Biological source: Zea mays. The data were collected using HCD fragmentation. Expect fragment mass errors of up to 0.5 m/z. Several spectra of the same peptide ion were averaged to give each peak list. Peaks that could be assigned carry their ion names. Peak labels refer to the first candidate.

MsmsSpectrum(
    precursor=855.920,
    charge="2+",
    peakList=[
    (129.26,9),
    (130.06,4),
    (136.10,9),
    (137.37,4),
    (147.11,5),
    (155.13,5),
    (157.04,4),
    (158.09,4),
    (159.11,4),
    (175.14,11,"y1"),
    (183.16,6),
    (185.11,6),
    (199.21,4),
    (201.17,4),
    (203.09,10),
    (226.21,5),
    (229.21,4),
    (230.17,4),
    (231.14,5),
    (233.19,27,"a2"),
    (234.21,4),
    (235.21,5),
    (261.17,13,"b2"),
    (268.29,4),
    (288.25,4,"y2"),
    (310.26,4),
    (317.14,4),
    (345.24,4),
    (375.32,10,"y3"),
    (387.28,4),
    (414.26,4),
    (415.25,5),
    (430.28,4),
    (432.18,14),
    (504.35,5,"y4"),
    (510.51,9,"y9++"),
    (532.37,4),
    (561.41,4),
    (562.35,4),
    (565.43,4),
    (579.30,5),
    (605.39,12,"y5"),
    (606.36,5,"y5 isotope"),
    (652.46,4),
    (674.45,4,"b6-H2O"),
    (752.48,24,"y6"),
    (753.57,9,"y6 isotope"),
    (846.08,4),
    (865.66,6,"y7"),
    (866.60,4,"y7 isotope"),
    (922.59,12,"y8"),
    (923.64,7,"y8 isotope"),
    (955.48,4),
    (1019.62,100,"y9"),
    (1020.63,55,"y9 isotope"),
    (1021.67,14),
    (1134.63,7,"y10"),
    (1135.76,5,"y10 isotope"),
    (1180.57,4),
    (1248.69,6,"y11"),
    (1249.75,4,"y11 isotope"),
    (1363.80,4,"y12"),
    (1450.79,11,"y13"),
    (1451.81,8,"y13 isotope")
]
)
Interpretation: LFSDNDPGLFTESLR
Confidence in the match: 99%
Lower-ranked matches: n/a
Theoretical neutral mass: 1709.8261 Da
Share of listed intensity explained: 64%
Cleavages seen: 13 of 14